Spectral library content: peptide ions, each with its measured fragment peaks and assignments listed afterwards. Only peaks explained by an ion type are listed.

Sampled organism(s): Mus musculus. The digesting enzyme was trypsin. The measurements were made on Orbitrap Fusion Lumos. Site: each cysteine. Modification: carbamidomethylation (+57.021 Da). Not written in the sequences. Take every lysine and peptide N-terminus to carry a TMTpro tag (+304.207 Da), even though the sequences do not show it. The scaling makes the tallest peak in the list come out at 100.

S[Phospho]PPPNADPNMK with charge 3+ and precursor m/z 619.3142
> (184.1079, 3.80) = internal PN-CO
> (212.1028, 15.80) = internal PN
> (305.2143, 11.35) = tag ion
> (398.1669, 5.50) = internal PNAD
> (451.3198, 100.00) = y1
> (471.2883, 14.29) = b2-H3PO4
> (477.2455, 3.82) = internal PPPNA
> (495.2196, 10.26) = internal PPNAD
> (568.3409, 6.33) = b3-H3PO4
> (582.3603, 26.65) = y2
> (592.2720, 11.40) = internal PPPNAD
> (638.3237, 6.11) = a3
> (679.3765, 7.88) = y3-NH3
> (696.4027, 19.39) = y3
> (776.4292, 10.57) = y4-NH3
> (779.4364, 8.65) = b5-H3PO4
> (793.4553, 38.52) = y4
> (850.4734, 6.17) = b6-H3PO4
> (965.4991, 14.57) = b7-H3PO4
Confidence: 99%